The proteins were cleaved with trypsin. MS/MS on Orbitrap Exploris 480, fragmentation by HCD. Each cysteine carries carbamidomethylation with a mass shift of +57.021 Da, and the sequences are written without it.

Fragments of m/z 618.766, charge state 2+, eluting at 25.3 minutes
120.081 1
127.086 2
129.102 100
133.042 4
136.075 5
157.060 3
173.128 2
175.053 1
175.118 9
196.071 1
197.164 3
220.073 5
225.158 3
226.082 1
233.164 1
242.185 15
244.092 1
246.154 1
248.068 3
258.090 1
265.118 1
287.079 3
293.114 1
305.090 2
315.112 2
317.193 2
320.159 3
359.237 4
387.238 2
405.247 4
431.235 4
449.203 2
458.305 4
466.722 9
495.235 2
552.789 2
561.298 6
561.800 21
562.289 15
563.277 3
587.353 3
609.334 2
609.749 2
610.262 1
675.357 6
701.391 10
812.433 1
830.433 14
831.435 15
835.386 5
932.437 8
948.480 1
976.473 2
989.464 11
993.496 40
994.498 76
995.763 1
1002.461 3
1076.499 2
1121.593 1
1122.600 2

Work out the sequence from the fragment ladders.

With m/z 618.766 and charge 2+, the precursor has a neutral mass of 1235.517 Da.

The y series goes from the C-terminus, and its starting value is water plus a proton (19.018):
y1 175.118: +156.100 = R
y2 246.154: +71.036 = A
y3 317.193: +71.039 = A
y4 431.235: +114.042 = N
y6 675.357: +244.122 = tentatively F + P, or L/I + M, order unknown
y7 835.386: +160.029 = C(+57.02)
y8 932.437: +97.051 = P
y9 989.464: +57.027 = G
y10 1076.499: +87.035 = S
Last y -> MH+ (whole peptide): 160.03 = C(+57.02)

Start at 1.007 (a proton) and follow the b series from the N-terminus:
b2 248.068: +247.061 = tentatively C(+57.02) + S, order unknown
b3 305.090: +57.022 = G

What the steps support is CSGPC[244.122]NAAR; they leave the rest open.

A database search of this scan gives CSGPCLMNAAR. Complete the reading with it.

Gap 244.122 -> LM (244.125)
Whole peptide: calculated 1235.521 Da, measured 1235.517.

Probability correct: 99%
Ion assignments: 133.04 is a1 | 175.12 is y1 | 220.07 is a2 | 246.15 is y2 | 248.07 is b2 | 287.08 is b3-H2O | 305.09 is b3 | 317.19 is y3 | 431.24 is y4 | 466.72 is y8++ | 495.24 is y9++ | 610.26 is precursor-NH3++ | 675.36 is y6 | 835.39 is y7 | 932.44 is y8 | 989.46 is y9 | 1076.50 is y10